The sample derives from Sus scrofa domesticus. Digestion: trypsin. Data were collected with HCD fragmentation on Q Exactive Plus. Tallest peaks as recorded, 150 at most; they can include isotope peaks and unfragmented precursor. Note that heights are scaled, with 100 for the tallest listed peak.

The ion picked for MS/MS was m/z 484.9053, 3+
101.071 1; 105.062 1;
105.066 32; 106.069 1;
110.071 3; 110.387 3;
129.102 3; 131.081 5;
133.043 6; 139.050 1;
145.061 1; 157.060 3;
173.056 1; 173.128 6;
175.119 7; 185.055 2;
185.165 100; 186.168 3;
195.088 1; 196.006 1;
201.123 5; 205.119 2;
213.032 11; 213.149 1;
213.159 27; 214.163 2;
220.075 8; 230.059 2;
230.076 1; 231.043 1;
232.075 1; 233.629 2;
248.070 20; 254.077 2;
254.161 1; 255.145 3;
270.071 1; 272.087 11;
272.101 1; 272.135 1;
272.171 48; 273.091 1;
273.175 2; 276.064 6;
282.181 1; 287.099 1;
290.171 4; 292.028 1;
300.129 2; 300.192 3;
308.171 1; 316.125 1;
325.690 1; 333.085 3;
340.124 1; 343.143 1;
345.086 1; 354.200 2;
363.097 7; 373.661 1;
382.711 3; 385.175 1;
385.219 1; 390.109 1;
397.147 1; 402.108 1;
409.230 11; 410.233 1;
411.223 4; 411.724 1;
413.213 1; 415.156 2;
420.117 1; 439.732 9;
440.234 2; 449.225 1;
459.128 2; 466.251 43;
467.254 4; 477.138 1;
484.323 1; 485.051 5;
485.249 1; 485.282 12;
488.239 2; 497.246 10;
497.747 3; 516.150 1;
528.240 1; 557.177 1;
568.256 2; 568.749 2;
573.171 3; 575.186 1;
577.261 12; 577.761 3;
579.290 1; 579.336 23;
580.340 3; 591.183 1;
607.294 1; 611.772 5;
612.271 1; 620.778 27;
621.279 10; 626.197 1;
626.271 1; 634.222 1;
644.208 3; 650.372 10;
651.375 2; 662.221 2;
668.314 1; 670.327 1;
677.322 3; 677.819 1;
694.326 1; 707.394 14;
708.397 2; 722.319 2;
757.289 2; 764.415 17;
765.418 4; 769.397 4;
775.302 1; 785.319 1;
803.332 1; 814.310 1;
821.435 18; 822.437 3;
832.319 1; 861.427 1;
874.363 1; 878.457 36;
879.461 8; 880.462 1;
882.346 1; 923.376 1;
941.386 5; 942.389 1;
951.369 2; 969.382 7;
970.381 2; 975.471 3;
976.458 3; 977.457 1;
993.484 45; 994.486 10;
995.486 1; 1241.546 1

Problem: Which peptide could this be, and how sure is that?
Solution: VISC[+57.0215]DGGGGALGHPR
Reliability: 99%

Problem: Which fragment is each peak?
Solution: 110.071: immonium H | 133.043: immonium C(cam) | 145.061: DG-CO internal | 173.056: DG internal | 173.128: IS-CO internal | 175.119: y1+ | 185.165: a2+ | 186.168: a2+ isotope | 195.088: GH internal | 201.123: IS internal | 205.119: y3++ | 213.159: b2+ | 214.163: b2+ isotope | 220.075: SC[+57.0215]-CO internal | 230.059: SC[+57.0215]-H2O internal | 230.076: DGG internal | 233.629: y4++ | 248.070: SC[+57.0215] internal | 254.161: y2-H2O+ | 255.145: y2-NH3+ | 272.171: y2+ | 273.175: y2+ isotope | 276.064: C[+57.0215]D internal | 282.181: b3-H2O+ | 287.099: DGGG internal | 290.171: y5++ | 300.192: b3+ | 308.171: LGH internal | 325.690: y6++ | 333.085: C[+57.0215]DG internal | 345.086: SC[+57.0215]D-H2O internal | 354.200: y7++ | 363.097: SC[+57.0215]D internal | 382.711: y8++ | 385.175: y12+++ | 390.109: C[+57.0215]DGG internal | 409.230: y3+ | 410.233: y3+ isotope | 411.223: y9++ | 411.724: y9++ isotope | 420.117: SC[+57.0215]DG internal | 439.732: y10++ | 440.234: y10++ isotope | 449.225: y4-NH3+ | 466.251: y4+ | 467.254: y4+ isotope | 488.239: y11-H2O++ | 497.246: y11++ | 497.747: y11++ isotope | 568.256: y12-H2O++ | 568.749: y12-NH3++ | 577.261: y12++ | 577.761: y12++ isotope | 579.336: y5+ | 580.340: y5+ isotope | 611.772: y13-H2O++ | 612.271: y13-H2O++ isotope | 620.778: y13++ | 621.279: y13++ isotope | 650.372: y6+ | 651.375: y6+ isotope | 668.314: y14-H2O++ | 677.322: y14++ | 677.819: y14++ isotope | 707.394: y7+ | 708.397: y7+ isotope | 764.415: y8+ | 765.418: y8+ isotope | 785.319: b9-H2O+ | 803.332: b9+ | 821.435: y9+ | 822.437: y9+ isotope | 861.427: y10-NH3+ | 874.363: b10+ | 878.457: y10+ | 879.461: y10+ isotope | 880.462: y10+ 2nd isotope | 975.471: y11-H2O+ | 976.458: y11-NH3+ | 977.457: y11-NH3+ isotope | 993.484: y11+ | 994.486: y11+ isotope | 995.486: y11+ 2nd isotope